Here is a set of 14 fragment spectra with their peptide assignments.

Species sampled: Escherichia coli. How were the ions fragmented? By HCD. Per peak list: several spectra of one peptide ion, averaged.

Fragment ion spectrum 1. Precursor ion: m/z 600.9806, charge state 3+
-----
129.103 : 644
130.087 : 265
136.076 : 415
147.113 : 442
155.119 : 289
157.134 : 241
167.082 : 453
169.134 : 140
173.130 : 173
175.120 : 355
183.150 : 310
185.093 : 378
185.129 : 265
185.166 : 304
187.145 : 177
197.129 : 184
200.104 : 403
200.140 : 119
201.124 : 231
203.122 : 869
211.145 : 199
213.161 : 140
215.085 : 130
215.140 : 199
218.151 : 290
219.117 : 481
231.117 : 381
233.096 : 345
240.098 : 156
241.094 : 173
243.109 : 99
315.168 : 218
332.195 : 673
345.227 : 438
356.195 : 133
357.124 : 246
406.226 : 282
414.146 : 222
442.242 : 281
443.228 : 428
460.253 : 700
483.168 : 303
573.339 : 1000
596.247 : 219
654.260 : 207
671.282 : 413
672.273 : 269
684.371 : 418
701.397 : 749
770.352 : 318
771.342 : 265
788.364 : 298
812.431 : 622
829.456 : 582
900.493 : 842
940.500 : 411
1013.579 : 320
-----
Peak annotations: y1-H2O (129.103) | y1-NH3 (130.087) | y1 (147.113) | int(LA-CO) (157.134) | int(LA) (185.129) | int(VL-CO) (185.166) | int(AQ) (200.104) | y2-H2O (200.140) | y2-NH3 (201.124) | int(VL) (213.161) | y2 (218.151) | a2 (233.096) | int(QN) (243.109) | y3-NH3 (315.168) | y3 (332.195) | int(LQN) (356.195) | b3-H2O (357.124) | b4-H2O (414.146) | y8-NH3^2 (442.242) | y4-NH3 (443.228) | y4 (460.253) | y5 (573.339) | b7-H2O (671.282) | b7-NH3 (672.273) | y6-NH3 (684.371) | y6 (701.397) | b8-H2O (770.352) | b8-NH3 (771.342) | b8 (788.364) | y7-NH3 (812.431) | y7 (829.456) | y8 (900.493) | y9 (1013.579)
Top candidate: EMNGSLGVLAQQLQNAK
Assignment confidence: confident
Monoisotopic mass: 1799.9200 Da; Residues the ladder does not order: E1-V8

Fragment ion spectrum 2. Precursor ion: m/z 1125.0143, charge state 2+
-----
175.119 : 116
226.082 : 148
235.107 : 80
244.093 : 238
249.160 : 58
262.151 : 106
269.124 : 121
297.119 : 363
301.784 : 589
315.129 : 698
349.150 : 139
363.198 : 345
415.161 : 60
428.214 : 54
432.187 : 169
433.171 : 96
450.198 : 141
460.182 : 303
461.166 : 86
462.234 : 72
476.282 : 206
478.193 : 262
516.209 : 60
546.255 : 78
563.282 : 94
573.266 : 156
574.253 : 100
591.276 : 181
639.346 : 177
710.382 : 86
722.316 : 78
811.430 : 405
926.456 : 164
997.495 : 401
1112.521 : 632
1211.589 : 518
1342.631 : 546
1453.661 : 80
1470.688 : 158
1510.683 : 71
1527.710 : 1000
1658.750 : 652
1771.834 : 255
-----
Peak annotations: y1 (175.119) | b2-H2O (226.082) | int(AY) (235.107) | b2 (244.093) | y2 (262.151) | b3-H2O (297.119) | b3 (315.129) | int(NAY) (349.150) | y3 (363.198) | a4 (450.198) | b4-H2O (460.182) | b4-NH3 (461.166) | int(NAYL) (462.234) | y4 (476.282) | b4 (478.193) | a5 (563.282) | b5-H2O (573.266) | b5-NH3 (574.253) | b5 (591.276) | y5 (639.346) | y6 (710.382) | b6 (722.316) | y7 (811.430) | y8 (926.456) | y9 (997.495) | y10 (1112.521) | y11 (1211.589) | y12 (1342.631) | y13-NH3 (1453.661) | y13 (1470.688) | y14-NH3 (1510.683) | y14 (1527.710) | y15 (1658.750) | y16 (1771.834)
Top candidate: ENAYLMGQMVDADTAYITSR
Assignment confidence: confident
Monoisotopic mass: 2248.0140 Da; Residues the ladder does not order: E1-N2

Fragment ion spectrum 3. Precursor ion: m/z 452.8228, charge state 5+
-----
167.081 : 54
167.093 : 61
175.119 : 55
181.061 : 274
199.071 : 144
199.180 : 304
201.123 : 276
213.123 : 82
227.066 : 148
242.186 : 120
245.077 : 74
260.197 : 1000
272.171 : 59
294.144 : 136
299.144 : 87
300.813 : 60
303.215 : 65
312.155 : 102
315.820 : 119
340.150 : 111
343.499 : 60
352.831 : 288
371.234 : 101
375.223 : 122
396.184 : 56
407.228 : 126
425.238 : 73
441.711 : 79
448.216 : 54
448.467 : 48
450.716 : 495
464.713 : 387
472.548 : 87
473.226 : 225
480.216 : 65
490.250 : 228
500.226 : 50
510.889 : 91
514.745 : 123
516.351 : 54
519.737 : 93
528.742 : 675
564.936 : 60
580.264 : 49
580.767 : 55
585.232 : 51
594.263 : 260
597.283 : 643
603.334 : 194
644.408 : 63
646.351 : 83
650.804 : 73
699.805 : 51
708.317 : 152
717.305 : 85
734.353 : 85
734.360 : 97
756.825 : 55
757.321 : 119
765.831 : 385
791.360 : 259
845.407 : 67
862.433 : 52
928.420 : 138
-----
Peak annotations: b2-H2O (227.066) | y2-H2O (242.186) | b2 (245.077) | y2 (260.197) | b3-H2O (340.150) | y3 (375.223) | y4-NH3 (473.226) | y4 (490.250) | int(MRPD) (500.226) | y14^3 (564.936) | int(PMRPD) (597.283) | y5 (603.334) | y7-NH3 (845.407) | y7 (862.433)
Top candidate: EDLIPMRPDHGHQMLDDLK
Assignment confidence: confident
Monoisotopic mass: 2259.0776 Da; Residues the ladder does not order: E1-D2, L3-P5, M6-H12, Q13-M14, L18-K19

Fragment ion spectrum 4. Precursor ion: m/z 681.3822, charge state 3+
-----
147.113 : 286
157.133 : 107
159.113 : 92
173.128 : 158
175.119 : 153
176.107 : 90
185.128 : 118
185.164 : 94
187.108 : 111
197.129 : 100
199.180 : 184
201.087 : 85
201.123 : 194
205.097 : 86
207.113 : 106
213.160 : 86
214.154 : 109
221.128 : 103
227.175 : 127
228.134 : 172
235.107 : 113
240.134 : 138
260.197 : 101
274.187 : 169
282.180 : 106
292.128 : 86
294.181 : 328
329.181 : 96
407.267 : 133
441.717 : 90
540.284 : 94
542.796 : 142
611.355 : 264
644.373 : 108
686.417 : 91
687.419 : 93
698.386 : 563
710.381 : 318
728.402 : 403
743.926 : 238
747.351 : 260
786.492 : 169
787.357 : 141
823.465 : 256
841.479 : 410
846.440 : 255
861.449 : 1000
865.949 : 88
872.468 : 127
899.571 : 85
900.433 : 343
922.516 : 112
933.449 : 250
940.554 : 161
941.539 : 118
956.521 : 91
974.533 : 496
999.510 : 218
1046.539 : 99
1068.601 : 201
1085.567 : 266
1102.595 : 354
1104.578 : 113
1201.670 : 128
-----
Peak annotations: y1 (147.113) | int(IA-CO) (157.133) | int(SL-CO) (173.128) | int(IA) (185.128) | int(LV-CO) (185.164) | int(SL) (201.123) | int(GF) (205.097) | int(LV) (213.160) | int(VQ) (228.134) | b2-H2O (240.134) | int(SGF) (292.128) | y2 (294.181) | int(GASL) (329.181) | y3 (407.267) | y9-H2O^2 (542.796) | y5 (611.355) | y6 (698.386) | b8-H2O (710.381) | b8 (728.402) | b9-H2O (823.465) | b9 (841.479) | y7 (861.449) | b10 (940.554) | y8-H2O (956.521) | y8 (974.533) | b11 (1068.601) | y9-NH3 (1085.567) | y9 (1102.595) | y10 (1201.670)
Top candidate: EKIAAGASLVQIYSGFIFK
Assignment confidence: confident
Monoisotopic mass: 2041.1248 Da; Residues the ladder does not order: E1-S8, G15-F16

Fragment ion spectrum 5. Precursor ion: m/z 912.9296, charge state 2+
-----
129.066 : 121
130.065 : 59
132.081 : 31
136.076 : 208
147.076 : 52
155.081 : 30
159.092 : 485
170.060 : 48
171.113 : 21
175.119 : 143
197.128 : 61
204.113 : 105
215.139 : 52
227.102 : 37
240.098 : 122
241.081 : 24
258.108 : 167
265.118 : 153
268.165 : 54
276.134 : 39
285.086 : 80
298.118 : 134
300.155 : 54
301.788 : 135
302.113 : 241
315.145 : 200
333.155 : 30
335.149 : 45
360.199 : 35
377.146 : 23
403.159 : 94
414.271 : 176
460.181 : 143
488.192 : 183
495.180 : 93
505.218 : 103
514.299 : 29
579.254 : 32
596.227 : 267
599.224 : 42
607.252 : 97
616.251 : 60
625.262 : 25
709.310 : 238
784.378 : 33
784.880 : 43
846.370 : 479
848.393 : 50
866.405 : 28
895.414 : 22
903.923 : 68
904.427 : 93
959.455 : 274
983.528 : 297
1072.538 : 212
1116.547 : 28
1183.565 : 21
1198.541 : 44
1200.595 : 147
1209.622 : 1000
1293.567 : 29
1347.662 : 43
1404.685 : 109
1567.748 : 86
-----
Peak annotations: imm. Y (136.076) | y1 (175.119) | int(LT-H2O) (197.128) | int(LT) (215.139) | b2-H2O (240.098) | b2-NH3 (241.081) | b2 (258.108) | int(FQ) (276.134) | int(GFQ) (333.155) | y2 (335.149) | b3-H2O (403.159) | b4-H2O (460.181) | y3 (495.180) | y4 (596.227) | b5-H2O (607.252) | b5 (625.262) | y5 (709.310) | y12^2 (784.378) | y12^2 iso1 (784.880) | y6 (846.370) | b7 (866.405) | parent-H2O^2 (903.923) | parent-H2O^2 iso1 (904.427) | y7 (959.455) | y8 (1072.538) | b9 (1116.547) | y9-NH3 (1183.565) | y9 (1200.595) | y10 (1347.662) | y11 (1404.685) | y12 (1567.748)
Top candidate: EQYGFQLLHLTC[+57.0215]C[+57.0215]R
Assignment confidence: confident
Monoisotopic mass: 1823.8447 Da; Residues the ladder does not order: E1-Q2

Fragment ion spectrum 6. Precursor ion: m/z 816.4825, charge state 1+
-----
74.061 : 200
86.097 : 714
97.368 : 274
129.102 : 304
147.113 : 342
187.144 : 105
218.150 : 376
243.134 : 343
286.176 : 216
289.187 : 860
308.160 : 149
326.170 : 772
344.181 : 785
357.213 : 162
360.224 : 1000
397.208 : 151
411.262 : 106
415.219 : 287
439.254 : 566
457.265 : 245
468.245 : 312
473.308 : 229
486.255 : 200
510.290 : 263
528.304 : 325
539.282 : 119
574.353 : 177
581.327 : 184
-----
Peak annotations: imm. T (74.061) | imm. L/I (86.097) | y1-H2O (129.102) | y1 (147.113) | y2 (218.150) | b2 (243.134) | int(TIA) (286.176) | y3 (289.187) | b3 (344.181) | int(TIAA) (357.213) | y4 (360.224) | b4-H2O (439.254) | b4 (457.265) | y5 (473.308) | b5-H2O (510.290) | b5 (528.304) | y6 (574.353) | b6-H2O (581.327)
Top candidate: EITIAAAK
Assignment confidence: confident
Monoisotopic mass: 815.4753 Da; Residues the ladder does not order: E1-I2

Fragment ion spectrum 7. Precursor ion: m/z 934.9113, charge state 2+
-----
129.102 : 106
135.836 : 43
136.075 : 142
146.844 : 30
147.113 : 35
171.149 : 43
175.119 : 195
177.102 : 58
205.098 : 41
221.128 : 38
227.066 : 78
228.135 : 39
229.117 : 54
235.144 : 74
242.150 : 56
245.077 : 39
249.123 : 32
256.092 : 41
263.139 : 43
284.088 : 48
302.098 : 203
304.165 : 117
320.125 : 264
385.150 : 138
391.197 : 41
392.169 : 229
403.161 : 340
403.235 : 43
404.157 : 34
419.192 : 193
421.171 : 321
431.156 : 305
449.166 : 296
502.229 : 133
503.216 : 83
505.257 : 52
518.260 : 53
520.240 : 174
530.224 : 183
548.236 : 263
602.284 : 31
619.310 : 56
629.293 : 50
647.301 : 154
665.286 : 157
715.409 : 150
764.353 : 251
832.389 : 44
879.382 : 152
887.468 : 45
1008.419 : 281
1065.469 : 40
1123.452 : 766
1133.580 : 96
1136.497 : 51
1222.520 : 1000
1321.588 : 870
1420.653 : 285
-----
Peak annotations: y1 (175.119) | int(GF-CO) (177.102) | int(GF) (205.098) | b2-H2O (227.066) | b2 (245.077) | b3-H2O (284.088) | b3 (302.098) | int(GFV) (304.165) | int(DGF) (320.125) | y3 (392.169) | int(GFVV) (403.235) | int(DGFV) (419.192) | a4 (421.171) | b4-H2O (431.156) | b4 (449.166) | y4 (505.257) | a5 (520.240) | b5-H2O (530.224) | b5 (548.236) | a6 (619.310) | b6-H2O (629.293) | b6 (647.301) | y5 (665.286) | y6 (764.353) | y7 (879.382) | y8 (1008.419) | y9 (1123.452) | y10 (1222.520) | y11 (1321.588) | y12 (1420.653)
Top candidate: EDGFVVVDEDVC[+57.0215]IGC[+57.0215]R
Assignment confidence: confident
Monoisotopic mass: 1867.8080 Da; Residues the ladder does not order: E1-D2, G14-C15

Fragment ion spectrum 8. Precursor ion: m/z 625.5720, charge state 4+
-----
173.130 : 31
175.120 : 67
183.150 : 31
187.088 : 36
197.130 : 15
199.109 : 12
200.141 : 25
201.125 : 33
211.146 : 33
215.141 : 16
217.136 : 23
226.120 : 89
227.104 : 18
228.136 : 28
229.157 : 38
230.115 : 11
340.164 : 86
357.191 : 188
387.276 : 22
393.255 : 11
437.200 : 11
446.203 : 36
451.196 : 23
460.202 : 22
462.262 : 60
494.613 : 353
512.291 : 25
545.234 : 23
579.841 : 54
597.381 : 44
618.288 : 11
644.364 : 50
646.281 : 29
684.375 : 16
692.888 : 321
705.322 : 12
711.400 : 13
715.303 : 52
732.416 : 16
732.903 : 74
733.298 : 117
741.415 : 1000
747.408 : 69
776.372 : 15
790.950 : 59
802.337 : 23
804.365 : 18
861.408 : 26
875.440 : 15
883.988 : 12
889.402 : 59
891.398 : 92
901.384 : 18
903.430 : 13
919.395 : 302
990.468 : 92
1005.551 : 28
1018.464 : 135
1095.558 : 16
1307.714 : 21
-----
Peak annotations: y1 (175.120) | int(VP) (197.130) | int(PE-CO) (199.109) | int(PE) (227.104) | y3 (387.276) | y6^2 (393.255) | b8-H2O^2 (451.196) | b8^2 (460.202) | y11^3 (462.262) | y12^3 (494.613) | b5 (545.234) | y9^2 (579.841) | a6 (618.288) | y10^2 (644.364) | b6 (646.281) | y11-NH3^2 (684.375) | y11^2 (692.888) | b7-H2O (715.303) | y12-H2O^2 (732.416) | y12-NH3^2 (732.903) | y12^2 (741.415) | y13^2 (790.950) | y14^2 (883.988) | a8 (891.398) | b8-H2O (901.384) | b8 (919.395) | a9 (990.468) | b9 (1018.464)
Top candidate: DTRGDTSWVPPEMIERIEVLR
Assignment confidence: confident
Monoisotopic mass: 2498.2588 Da; Residues the ladder does not order: D1-D5, M13-E15, R16-E18, V19-L20

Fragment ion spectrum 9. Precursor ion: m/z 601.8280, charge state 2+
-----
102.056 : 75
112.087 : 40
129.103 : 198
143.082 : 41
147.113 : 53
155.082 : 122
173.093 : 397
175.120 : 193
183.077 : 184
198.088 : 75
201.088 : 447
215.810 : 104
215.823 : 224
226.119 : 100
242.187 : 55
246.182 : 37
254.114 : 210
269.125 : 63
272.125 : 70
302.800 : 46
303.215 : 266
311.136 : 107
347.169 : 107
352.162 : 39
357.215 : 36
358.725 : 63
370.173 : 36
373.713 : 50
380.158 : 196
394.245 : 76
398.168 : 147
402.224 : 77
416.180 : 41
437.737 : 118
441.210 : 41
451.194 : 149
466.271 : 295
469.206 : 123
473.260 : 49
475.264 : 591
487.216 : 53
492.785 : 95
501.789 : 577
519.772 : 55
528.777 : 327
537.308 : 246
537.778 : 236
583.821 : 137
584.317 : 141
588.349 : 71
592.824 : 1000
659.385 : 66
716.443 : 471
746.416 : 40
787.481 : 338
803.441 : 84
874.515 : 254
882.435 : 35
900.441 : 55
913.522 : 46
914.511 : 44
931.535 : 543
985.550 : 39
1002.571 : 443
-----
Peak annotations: a1 (102.056) | imm. R-NH3 (112.087) | y1-H2O (129.103) | int(AA) (143.082) | y1 (147.113) | a2 (173.093) | b2-H2O (183.077) | b2 (201.088) | int(LK) (242.187) | b3-H2O (254.114) | b3 (272.125) | y2 (303.215) | b4-H2O (311.136) | y6^2 (358.725) | y7^2 (394.245) | b5-H2O (398.168) | b5 (416.180) | y9^2 (466.271) | b6-H2O (469.206) | y4 (475.264) | b6 (487.216) | y10-H2O^2 (492.785) | y10^2 (501.789) | b11-H2O^2 (519.772) | b11^2 (528.777) | y11^2 (537.308) | parent-H2O^2 (592.824) | y6 (716.443) | y7 (787.481) | y8 (874.515) | b10-H2O (882.435) | b10 (900.441) | y9-H2O (913.522) | y9-NH3 (914.511) | y9 (931.535) | y10-NH3 (985.550) | y10 (1002.571)
Top candidate: EAAGSALKGDRK
Assignment confidence: confident
Monoisotopic mass: 1201.6415 Da; Residues the ladder does not order: L7-K8, G9-D10

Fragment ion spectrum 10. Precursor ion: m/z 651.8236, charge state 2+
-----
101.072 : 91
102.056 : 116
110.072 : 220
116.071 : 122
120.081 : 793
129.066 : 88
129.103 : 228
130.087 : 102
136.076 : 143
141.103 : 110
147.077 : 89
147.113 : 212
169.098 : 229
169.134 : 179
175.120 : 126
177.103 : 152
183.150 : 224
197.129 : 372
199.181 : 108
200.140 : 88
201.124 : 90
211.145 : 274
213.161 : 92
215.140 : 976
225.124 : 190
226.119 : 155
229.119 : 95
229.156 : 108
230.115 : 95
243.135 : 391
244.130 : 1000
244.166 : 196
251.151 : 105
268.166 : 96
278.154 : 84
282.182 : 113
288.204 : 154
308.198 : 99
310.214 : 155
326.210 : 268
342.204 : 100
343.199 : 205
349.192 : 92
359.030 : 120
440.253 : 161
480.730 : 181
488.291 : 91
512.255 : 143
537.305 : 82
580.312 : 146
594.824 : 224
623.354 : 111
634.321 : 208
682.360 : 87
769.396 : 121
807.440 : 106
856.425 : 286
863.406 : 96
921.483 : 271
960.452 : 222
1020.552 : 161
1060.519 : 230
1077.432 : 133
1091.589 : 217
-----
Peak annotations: a1 (102.056) | imm. F (120.081) | y1-H2O (129.103) | y1-NH3 (130.087) | imm. Y (136.076) | y1 (147.113) | a2 (215.140) | b2-H2O (225.124) | b2 (243.135) | y2 (278.154) | y3 (349.192) | y4 (512.255) | y6 (682.360) | y7 (769.396) | y8 (856.425) | y10 (1060.519)
Top candidate: EIGFSSGIYAMK
Assignment confidence: confident
Monoisotopic mass: 1301.6326 Da; Residues the ladder does not order: E1-I2, G3-F4, G7-I8

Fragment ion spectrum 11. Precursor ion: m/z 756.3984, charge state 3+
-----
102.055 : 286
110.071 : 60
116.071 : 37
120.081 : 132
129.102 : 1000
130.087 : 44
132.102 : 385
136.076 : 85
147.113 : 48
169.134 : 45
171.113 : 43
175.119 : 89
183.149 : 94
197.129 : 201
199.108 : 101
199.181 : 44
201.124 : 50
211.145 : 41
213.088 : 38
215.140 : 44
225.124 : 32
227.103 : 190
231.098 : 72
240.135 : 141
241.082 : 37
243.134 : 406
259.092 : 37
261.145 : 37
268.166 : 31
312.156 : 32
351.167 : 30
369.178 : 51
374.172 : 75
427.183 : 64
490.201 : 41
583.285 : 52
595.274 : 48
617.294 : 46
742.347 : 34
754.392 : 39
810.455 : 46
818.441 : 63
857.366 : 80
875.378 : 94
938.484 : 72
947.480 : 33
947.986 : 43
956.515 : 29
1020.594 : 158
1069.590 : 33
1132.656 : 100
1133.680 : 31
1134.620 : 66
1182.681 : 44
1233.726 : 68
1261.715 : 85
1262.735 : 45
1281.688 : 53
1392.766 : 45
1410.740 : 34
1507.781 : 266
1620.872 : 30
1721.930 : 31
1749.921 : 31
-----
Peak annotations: a1 (102.055) | imm. F (120.081) | y1 (132.102) | a2 (231.098) | b2-H2O (241.082) | y2-H2O (243.134) | b2 (259.092) | y2 (261.145) | int(PVD) (312.156) | b3-H2O (369.178) | int(PEF) (374.172) | int(PVDD) (427.183) | b5-H2O (595.274) | b6-H2O (742.347) | b7-H2O (857.366) | b7 (875.378) | y8-H2O (938.484) | b16^2 (947.480) | b16^2 iso1 (947.986) | y8 (956.515) | y9 (1069.590) | y10 (1182.681)
Top candidate: EEKPEFDPILLRPVDDLEL
Assignment confidence: confident
Monoisotopic mass: 2266.1733 Da; Residues the ladder does not order: K3-D7, P8-I9, R12-D16

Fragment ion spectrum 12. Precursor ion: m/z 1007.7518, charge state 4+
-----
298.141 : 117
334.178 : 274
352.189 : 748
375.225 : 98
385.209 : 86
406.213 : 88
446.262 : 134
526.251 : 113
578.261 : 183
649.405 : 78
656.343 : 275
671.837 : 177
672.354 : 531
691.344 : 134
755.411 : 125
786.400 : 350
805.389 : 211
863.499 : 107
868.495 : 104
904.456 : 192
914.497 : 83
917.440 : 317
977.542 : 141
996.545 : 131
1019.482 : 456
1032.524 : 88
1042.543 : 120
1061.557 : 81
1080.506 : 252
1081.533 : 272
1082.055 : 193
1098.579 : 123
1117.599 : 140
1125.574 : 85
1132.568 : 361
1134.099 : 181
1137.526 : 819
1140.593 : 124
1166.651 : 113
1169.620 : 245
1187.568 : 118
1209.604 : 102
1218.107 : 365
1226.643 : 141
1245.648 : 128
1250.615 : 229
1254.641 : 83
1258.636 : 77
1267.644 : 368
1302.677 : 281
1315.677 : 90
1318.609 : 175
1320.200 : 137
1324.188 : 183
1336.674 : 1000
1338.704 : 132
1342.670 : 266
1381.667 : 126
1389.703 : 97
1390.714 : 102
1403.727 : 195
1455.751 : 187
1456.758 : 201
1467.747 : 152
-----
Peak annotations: int(PEA) (298.141) | int(LGY) (334.178) | y3 (375.225) | y4 (446.262) | int(PEALD) (526.251) | y6 (672.354) | y12^2 (691.344) | y7 (786.400) | b14-H2O^2 (805.389) | y8 (917.440) | y9 (1080.506) | b19^2 (1081.533) | y10 (1137.526) | b10 (1187.568) | b22-NH3^2 (1209.604) | b22^2 (1218.107) | y11 (1250.615) | b23-H2O^2 (1258.636) | b23^2 (1267.644) | b24-NH3^2 (1315.677) | b11 (1318.609) | b24^2 (1324.188) | y12 (1381.667) | b25^2 (1389.703)
Top candidate: ELDWEKTDGLMPVIVQHAVSGEVLMLGYMNPEALDK
Assignment confidence: fairly confident
Monoisotopic mass: 4026.9781 Da; Residues the ladder does not order: E1-L10, P12-V19, S20-E22, P31-E32, L34-K36

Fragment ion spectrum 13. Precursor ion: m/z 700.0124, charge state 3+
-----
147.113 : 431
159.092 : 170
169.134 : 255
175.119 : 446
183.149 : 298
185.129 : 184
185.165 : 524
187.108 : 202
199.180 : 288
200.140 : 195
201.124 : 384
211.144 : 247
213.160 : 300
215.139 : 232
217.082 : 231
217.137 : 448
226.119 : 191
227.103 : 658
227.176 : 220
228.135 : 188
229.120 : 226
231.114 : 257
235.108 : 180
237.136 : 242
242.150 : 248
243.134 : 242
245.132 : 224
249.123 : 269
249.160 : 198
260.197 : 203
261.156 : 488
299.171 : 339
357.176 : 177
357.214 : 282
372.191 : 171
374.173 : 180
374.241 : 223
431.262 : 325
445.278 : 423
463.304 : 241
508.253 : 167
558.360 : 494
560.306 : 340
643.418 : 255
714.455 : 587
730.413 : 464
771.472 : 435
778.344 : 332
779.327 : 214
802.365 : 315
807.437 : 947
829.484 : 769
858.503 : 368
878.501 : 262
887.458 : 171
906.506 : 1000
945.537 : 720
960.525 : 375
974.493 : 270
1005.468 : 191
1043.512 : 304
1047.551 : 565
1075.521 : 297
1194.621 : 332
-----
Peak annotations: y1 (147.113) | a2 (249.123) | y2 (261.156) | b3-H2O (372.191) | y4 (431.262) | y5 (560.306) | y7 (730.413) | b6-H2O (779.327) | y9 (974.493) | y10 (1075.521)
Top candidate: EFLEN[+0.9840]YLLTDEGLEAVNK
Assignment confidence: fairly confident
Monoisotopic mass: 2097.0154 Da; Residues the ladder does not order: E1-L8, D10-E11, G12-L13, A15-V16

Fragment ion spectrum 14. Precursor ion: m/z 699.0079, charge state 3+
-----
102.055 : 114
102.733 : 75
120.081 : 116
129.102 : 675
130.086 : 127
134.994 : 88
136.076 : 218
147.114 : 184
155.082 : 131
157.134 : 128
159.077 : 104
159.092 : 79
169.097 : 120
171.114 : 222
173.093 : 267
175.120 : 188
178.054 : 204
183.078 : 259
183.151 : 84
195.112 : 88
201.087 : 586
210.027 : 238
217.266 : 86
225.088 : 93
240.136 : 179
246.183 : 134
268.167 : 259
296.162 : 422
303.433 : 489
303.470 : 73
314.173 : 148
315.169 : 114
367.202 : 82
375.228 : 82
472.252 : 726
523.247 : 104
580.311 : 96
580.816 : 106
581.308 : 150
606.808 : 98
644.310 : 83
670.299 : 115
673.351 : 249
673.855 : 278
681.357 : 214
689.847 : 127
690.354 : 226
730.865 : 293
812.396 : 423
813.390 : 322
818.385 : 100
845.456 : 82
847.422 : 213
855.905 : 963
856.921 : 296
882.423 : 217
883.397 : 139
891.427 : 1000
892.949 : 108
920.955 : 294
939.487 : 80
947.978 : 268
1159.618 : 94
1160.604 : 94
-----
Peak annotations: a1 (102.055) | y1-H2O (129.102) | y1-NH3 (130.086) | imm. Y (136.076) | y1 (147.114) | int(AS) (159.077) | imm. W (159.092) | a2 (173.093) | b2-H2O (183.078) | b2 (201.087) | y2 (246.183) | b3-H2O (296.162) | b3 (314.173) | b4-H2O (367.202) | y3 (375.228) | b5 (472.252) | y10^2 (580.311) | y10^2 iso1 (580.816) | y10^2 iso2 (581.308) | y11^2 (673.351) | y11^2 iso1 (673.855) | y12^2 (730.865) | y13^2 (812.396) | y14^2 (855.905) | y15-H2O^2 (882.423) | y15^2 (891.427) | y16^2 (947.978) | y10 (1159.618) | y10 iso1 (1160.604)
Top candidate: EAIASYDWAENARKDEVK
Assignment confidence: confident
Monoisotopic mass: 2094.0018 Da; Residues the ladder does not order: E1-A2, A9-D15